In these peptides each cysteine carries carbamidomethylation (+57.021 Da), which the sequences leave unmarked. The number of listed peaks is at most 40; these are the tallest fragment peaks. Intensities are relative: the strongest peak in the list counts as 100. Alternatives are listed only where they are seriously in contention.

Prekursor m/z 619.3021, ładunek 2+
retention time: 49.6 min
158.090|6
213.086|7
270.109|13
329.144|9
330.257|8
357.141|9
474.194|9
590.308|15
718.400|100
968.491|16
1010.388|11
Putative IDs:
#1 GPDSYPFNGRK (highly likely)
Elemental formula: C55H80N16O17; Monoisotopic mass: 1236.5887 Da; Precursor mass error: +0.7 ppm; Share of listed intensity explained: 75%; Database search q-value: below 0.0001
Explained peaks: internal-PD = 213.086, b3 = 270.109, a4 = 329.144, b4 = 357.141, y6 = 718.400, y8 = 968.491

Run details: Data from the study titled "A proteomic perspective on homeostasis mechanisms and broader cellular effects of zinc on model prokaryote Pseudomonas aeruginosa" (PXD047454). Species: Pseudomonas aeruginosa PAO1. Conditions of this sample: material: cells; medium: M9 minimal medium; time: 16 h (mid-log phase). Peptides were produced with trypsin as the protease. Instrument for these spectra: Q Exactive.